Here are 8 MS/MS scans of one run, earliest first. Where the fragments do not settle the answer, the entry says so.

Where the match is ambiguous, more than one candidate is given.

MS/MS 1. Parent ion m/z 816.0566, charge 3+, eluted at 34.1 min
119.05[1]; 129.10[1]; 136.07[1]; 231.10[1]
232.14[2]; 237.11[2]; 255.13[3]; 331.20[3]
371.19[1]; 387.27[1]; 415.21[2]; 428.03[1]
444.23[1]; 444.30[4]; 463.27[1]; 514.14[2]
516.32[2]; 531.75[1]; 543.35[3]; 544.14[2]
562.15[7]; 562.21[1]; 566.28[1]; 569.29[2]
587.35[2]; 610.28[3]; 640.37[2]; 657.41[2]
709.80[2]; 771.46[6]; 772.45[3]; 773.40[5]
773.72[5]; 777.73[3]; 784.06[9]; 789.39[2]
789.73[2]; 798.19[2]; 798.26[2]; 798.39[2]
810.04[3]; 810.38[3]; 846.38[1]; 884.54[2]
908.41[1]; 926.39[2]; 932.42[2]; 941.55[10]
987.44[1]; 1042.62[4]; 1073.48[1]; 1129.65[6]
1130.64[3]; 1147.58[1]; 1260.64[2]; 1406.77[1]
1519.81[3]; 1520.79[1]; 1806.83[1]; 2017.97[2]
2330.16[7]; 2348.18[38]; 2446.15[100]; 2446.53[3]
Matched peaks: 232.14 (y2 +GR), 331.20 (y3 +V), 444.30 (y4 +I), 543.35 (y5 +V), 657.41 (y6 +N), 771.46 (y7 +N), 884.54 (y8 +L), 941.55 (y9 +G), 1042.62 (y10 +T), 1129.65 (y11 +S), 1519.81 (y15), 640.37 (y6-NH3), 569.29 (b5-NH3), 415.21 (b8-H3PO4++), 610.28 (b12-H3PO4++), 789.39 (b16-H3PO4++), 846.38 (b17-H3PO4++), 2017.97 (b20-H3PO4), 810.04 (prec-H2O+++), 810.38 (prec-NH3+++), 2446.15 (prec)
Peptide: RRGESSSS[Phospho]GGFESTGLNNVIVGR (outside chance, 35%); or RRGESS[Phospho]SSGGFESTGLNNVIVGR (outside chance, 25%); or RRGESSS[Phospho]SGGFESTGLNNVIVGR (outside chance, 20%); or RRGES[Phospho]SSSGGFESTGLNNVIVGR (outside chance, 10%)
The fragments leave the site open.

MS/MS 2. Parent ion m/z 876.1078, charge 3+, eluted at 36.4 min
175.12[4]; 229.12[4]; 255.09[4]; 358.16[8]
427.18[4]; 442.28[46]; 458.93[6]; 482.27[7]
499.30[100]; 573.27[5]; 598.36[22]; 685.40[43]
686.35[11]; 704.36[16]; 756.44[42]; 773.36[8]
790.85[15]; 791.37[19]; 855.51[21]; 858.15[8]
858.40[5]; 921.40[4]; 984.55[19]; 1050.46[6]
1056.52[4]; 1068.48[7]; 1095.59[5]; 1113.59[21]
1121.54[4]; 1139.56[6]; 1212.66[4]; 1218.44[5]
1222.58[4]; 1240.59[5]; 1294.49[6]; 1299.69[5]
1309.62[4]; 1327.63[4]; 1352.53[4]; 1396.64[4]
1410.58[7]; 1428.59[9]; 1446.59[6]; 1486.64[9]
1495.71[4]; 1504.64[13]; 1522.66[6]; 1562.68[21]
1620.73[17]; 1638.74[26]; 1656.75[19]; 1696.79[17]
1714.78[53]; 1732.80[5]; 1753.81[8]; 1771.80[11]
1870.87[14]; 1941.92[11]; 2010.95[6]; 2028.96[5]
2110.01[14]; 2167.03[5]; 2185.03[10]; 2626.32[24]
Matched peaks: 175.12 (y1 +R), 984.55 (y9), 1212.66 (y11 +VE), 1299.69 (y12 +S), 2028.96 (y19), 598.36 (b6), 1139.56 (b11), 1240.59 (b12 +T), 1327.63 (b13 +S), 1056.52 (b20++), 1095.59 (y10-H2O), 2010.95 (y19-H2O), 921.40 (b9-H2O), 1121.54 (b11-H2O), 1222.58 (b12-H2O), 1309.62 (b13-H2O), 1396.64 (b14-H2O), 1495.71 (b15-H2O), 2626.32 (prec)
Peptide: ATQALLS[Phospho]SSSITSSVENARQILGGR (outside chance, 15%); or ATQALLSSS[Phospho]SITSSVENARQILGGR (outside chance, 10%); or ATQALLSS[Phospho]SSITSSVENARQILGGR (outside chance, 10%); or ATQALLSSSS[Phospho]ITSSVENARQILGGR (outside chance, 5%)
The fragments leave the site open.

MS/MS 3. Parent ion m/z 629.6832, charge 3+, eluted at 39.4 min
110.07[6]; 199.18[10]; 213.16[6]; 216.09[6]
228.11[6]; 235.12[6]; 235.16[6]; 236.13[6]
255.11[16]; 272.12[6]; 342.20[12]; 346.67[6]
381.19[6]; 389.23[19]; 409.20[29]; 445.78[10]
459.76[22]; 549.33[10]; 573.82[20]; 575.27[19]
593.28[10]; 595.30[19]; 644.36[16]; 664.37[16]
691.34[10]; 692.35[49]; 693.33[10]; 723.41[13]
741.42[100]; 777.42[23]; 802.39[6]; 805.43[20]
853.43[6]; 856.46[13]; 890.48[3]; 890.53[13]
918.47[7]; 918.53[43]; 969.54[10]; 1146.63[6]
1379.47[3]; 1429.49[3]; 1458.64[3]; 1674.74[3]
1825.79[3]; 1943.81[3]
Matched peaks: 644.36 (y6), 741.42 (y7 +P), 409.20 (b3 +DRH), 593.28 (b5 +PS), 692.35 (b6 +V), 346.67 (b6++), 805.43 (b7 +I), 918.53 (b8 +L), 459.76 (b8++), 1146.63 (b10 +ID), 573.82 (b10++), 723.41 (y7-H2O), 255.11 (b2-NH3), 575.27 (b5-H2O), 213.16 (internal-VI), 235.12 (internal-HP), 342.20 (internal-LID), 110.07 (Imm-H)
Peptide: DRHPSVILIDPPASIEK (probable, 90%)

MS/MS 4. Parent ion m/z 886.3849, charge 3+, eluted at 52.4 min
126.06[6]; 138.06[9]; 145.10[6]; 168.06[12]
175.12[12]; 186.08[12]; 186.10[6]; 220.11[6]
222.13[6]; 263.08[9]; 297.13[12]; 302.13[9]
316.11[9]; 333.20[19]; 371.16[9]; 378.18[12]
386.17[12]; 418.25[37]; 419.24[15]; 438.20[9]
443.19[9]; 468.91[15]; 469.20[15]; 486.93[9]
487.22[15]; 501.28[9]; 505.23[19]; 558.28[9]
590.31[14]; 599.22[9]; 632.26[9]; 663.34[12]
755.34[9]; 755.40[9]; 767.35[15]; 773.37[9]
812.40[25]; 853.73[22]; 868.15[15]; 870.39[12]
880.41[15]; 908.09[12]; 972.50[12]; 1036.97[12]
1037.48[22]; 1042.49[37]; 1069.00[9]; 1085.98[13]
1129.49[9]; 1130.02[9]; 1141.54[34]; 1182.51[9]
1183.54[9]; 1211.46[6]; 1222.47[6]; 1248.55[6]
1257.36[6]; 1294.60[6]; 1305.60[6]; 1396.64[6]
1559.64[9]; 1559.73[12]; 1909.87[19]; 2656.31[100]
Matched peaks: 175.12 (y1 +R), 505.23 (y5), 812.40 (y8 +GHL), 1042.49 (y10 +TE), 1141.54 (y11 +V), 1085.98 (y20++), 302.13 (b3 +TAE), 487.22 (b5 +GQ), 870.39 (y17-H3PO4++), 1909.87 (y19-H3PO4), 1036.97 (y20-H3PO4++), 469.20 (b5-H2O), 632.26 (b6-H2O), 145.10 (a2), 853.73 (prec-H3PO4+++)
Peptide: TAEGQYGLS[Phospho]EDDGLVTEGHLGDASR (probable, 90%)

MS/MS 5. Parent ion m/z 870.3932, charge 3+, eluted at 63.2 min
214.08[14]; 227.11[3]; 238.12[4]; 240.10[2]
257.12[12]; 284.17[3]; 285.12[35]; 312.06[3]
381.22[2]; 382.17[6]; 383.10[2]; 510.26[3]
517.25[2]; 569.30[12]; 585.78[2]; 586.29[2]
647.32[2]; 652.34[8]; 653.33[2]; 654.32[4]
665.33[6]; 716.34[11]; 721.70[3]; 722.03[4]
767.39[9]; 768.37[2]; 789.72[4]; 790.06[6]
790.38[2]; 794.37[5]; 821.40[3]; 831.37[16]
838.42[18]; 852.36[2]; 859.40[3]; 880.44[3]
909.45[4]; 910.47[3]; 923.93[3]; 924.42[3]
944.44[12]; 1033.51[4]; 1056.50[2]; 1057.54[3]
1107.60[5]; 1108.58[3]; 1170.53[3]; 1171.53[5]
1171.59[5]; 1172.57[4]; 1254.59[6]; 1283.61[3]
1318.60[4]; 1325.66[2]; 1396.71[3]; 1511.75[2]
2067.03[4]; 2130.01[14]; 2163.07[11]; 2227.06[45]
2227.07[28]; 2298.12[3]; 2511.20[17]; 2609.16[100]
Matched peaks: 284.17 (y2 +HK), 569.30 (y5 +PTS), 716.34 (y6 +M[Oxidation]), 831.37 (y7 +D), 944.44 (y8 +L), 1057.54 (y9 +L), 1171.59 (y11 +GG), 586.29 (y11++), 1318.60 (y12 +M[Oxidation]), 859.40 (y17++), 923.93 (y18++ +E), 2130.01 (y21 +PSV), 2227.07 (y22 +P), 2298.12 (y23 +A), 312.06 (b3 +S[Phospho]GS), 383.10 (b4 +A), 652.34 (y6-CH4SO), 1056.50 (y21-H2O++), 2163.07 (y22-CH4SO), 214.08 (b3-H3PO4), 285.12 (b4-H3PO4), 382.17 (b5-H3PO4), 665.33 (b8-H3PO4), 794.37 (b9-H3PO4), 2609.16 (prec)
Peptide: S[Phospho]GSAPPSVEGSLAAM[Oxidation]GGLLDM[Oxidation]PTSHK (uncertain, 55%); or SGS[Phospho]APPSVEGSLAAM[Oxidation]GGLLDM[Oxidation]PTSHK (uncertain, 45%)
The fragments leave the site open.

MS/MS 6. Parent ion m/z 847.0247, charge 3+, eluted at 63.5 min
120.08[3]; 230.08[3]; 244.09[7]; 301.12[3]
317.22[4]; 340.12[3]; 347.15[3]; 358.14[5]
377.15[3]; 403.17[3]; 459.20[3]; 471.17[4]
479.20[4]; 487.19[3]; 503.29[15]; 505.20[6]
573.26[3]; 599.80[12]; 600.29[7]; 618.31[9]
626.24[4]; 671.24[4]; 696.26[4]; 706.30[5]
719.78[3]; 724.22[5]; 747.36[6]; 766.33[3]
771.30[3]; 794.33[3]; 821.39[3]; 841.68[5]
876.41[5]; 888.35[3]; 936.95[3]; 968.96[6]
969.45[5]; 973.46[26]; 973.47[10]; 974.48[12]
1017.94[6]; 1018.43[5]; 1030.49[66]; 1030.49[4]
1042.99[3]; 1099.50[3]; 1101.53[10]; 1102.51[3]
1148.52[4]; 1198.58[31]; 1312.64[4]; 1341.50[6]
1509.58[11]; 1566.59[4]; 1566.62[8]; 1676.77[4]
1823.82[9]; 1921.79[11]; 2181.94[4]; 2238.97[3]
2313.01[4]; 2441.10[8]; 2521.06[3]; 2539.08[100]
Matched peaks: 317.22 (y3 +GIK), 503.29 (y4 +W), 618.31 (y5 +D), 747.36 (y6 +E), 876.41 (y7 +E), 973.47 (y8 +P), 1030.49 (y9 +G), 1101.53 (y10 +A), 1198.58 (y11 +P), 599.80 (y11++), 1312.64 (y12 +N), 1921.79 (y17), 1017.94 (y18++ +I), 2181.94 (y19 +F), 2238.97 (y20 +G), 244.09 (b3 +GAD), 358.14 (b5 +GG), 505.20 (b6 +F), 1341.50 (b13), 671.24 (b13++), 719.78 (b14++ +P), 1509.58 (b15 +A), 1566.59 (b16 +G), 1676.77 (y16-H3PO4), 1823.82 (y17-H3PO4), 968.96 (y18-H3PO4++), 1099.50 (y21-H3PO4++), 2313.01 (y22-H3PO4), 340.12 (b5-H2O), 487.19 (b6-H2O), 600.29 (b7-H2O), 706.30 (b15-H3PO4++), 888.35 (b18-NH3++), 2539.08 (prec), 377.15 (internal-DGGF), 471.17 (internal-PEED), 120.08 (Imm-F), 974.48 (y8 isotope)
Peptide: GADGGFIM[Oxidation]SAS[Phospho]HNPAGPEEDWGIK (uncertain, 50%); or GADGGFIM[Oxidation]S[Phospho]ASHNPAGPEEDWGIK (uncertain, 45%)
The fragments leave the site open.

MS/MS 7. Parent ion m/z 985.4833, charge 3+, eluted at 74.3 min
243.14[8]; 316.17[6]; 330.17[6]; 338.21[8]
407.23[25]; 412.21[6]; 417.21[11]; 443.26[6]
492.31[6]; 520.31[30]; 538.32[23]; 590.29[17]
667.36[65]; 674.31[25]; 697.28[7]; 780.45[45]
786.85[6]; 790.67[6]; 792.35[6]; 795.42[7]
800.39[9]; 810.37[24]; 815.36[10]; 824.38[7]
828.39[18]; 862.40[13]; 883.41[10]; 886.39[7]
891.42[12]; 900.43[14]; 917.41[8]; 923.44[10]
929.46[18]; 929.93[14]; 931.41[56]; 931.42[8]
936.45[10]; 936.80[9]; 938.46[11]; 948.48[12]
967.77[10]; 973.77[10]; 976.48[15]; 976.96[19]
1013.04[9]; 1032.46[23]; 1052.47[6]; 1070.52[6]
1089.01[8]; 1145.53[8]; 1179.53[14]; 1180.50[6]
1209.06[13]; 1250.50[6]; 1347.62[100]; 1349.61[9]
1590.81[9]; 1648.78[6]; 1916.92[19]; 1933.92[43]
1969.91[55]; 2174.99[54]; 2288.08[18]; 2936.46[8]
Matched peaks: 590.29 (y6), 931.41 (y9 +PED), 1032.46 (y10 +T), 1179.53 (y11 +F), 1347.62 (y13 +PA), 674.31 (y13++), 1648.78 (y16 +TSL), 2174.99 (y21), 2288.08 (y22 +L), 1209.06 (y23++ +E), 338.21 (b3 +[Gln->pyro-Glu]-QLI), 538.32 (b5 +SL), 667.36 (b6 +E), 780.45 (b7 +L), 407.23 (b4-H2O), 520.31 (b5-H2O), 1590.81 (b15-NH3), 316.17 (internal-PAF), 330.17 (internal-SLE), 417.21 (internal-PAFT)
Peptide: [Gln->pyro-Glu]-QLISLELPAGWDTSLPAFTPEDAGDATR (probable, 90%)

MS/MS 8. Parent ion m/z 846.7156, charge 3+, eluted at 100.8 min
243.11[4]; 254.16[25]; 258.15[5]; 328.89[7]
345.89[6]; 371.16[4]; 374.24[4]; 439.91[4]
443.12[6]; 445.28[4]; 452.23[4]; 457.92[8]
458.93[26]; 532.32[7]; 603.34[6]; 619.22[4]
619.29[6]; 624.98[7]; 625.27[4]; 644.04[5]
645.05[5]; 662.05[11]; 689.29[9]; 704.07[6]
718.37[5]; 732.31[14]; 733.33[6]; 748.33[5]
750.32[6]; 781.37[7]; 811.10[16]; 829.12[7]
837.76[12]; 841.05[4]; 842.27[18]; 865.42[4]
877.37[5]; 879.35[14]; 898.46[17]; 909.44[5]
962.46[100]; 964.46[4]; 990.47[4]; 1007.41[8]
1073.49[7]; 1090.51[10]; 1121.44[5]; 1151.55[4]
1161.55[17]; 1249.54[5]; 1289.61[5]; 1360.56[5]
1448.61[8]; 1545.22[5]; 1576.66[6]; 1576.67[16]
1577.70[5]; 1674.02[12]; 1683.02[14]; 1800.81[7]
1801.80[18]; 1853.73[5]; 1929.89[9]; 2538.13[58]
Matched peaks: 374.24 (y3 +NLK), 445.28 (y4 +A), 532.32 (y5 +S), 603.34 (y6 +A), 718.37 (y7 +D), 865.42 (y8 +M[Oxidation]), 962.46 (y9 +P), 1090.51 (y10 +Q), 1161.55 (y11 +A), 1289.61 (y12 +Q), 254.16 (b2 +RP), 750.32 (b6), 879.35 (b7 +E), 1007.41 (b8 +Q), 1121.44 (b9 +N), 1249.54 (b10 +Q), 625.27 (b10++), 689.29 (b11++ +Q), 1448.61 (b12 +A), 1576.67 (b13 +Q), 258.15 (y5-NH3++), 898.46 (y9-CH4SO), 1073.49 (y10-NH3), 452.23 (b4-H3PO4), 619.22 (b5-H2O), 732.31 (b6-H2O), 781.37 (b7-H3PO4), 909.44 (b8-H3PO4), 1151.55 (b10-H3PO4), 1360.56 (b11-NH3), 841.05 (prec-NH3+++), 2538.13 (prec), 243.11 (internal-QN), 371.16 (internal-QNQ)
Peptide: RPS[Phospho]ESIEQNQQAQPM[Oxidation]DASANLK (probable, 95%)

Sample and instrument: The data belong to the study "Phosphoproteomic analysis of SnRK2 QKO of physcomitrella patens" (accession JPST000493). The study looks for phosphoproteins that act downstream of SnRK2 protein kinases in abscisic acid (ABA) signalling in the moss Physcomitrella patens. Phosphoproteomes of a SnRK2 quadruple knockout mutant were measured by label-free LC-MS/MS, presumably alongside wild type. The proteins had been digested by trypsin. Tandem mass spectra were obtained on TripleTOF 5600.